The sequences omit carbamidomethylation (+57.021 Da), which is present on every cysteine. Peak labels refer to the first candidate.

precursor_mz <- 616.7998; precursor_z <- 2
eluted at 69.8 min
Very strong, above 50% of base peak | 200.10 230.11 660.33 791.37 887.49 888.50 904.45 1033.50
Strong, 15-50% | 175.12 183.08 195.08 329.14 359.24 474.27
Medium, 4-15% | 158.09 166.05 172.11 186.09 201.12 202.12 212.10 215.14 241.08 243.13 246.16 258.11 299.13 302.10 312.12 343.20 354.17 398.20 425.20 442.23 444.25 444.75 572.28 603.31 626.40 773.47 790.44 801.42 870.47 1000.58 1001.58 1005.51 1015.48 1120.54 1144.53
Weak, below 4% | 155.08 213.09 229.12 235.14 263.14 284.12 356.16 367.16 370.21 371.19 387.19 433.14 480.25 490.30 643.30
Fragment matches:
  175.12 y1
  246.16 y2
  359.24 y3
  474.27 y4
  603.31 y5
  660.33 y6
  791.37 y7
  904.45 y8
  1033.50 y9
  200.10 b2
  329.14 b3
  442.23 b4
  158.09 y1-NH3
  643.30 y6-NH3
  1015.48 y9-H2O
  1144.53 y10-NH3
  572.28 y10-H2O^2
  183.08 b2-NH3
  312.12 b3-NH3
  425.20 b4-NH3
  172.11 a2
  201.12 int DL-CO
  215.14 int EL-CO
  229.12 int DL
  243.13 int EL
  258.11 int QE
  302.10 int GED
  371.19 int QEL
  433.14 int MGED
Best match: AQELMGEDLAR
Reliability: very strong, 99%
PTMs: none
Theoretical neutral mass: 1231.5867 Da
Error: -1.3 ppm
Intensity explained: 61%
Bond coverage: 9 of 10
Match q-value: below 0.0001
From protein: Component of SufBCD complex (SPO2075, Q5LRQ0)
Position in protein: 129-139
Residues whose order the peaks leave open: A1-Q2
Another precursor seems to contribute: TQIPSNVLTTR/2 at m/z 615.34, with b2 230.11, b3 343.20, y4 490.30, y7 790.44, y8 887.49, y9 1000.58

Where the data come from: The study's record names Alteromonas macleodii and Ruegeria pomeroyi DSS-3. Sample details: strain: DSS-3; material: cells; medium: acetate. Proteins were cut into peptides with trypsin. The mass spectrometer used for acquisition was Orbitrap Fusion.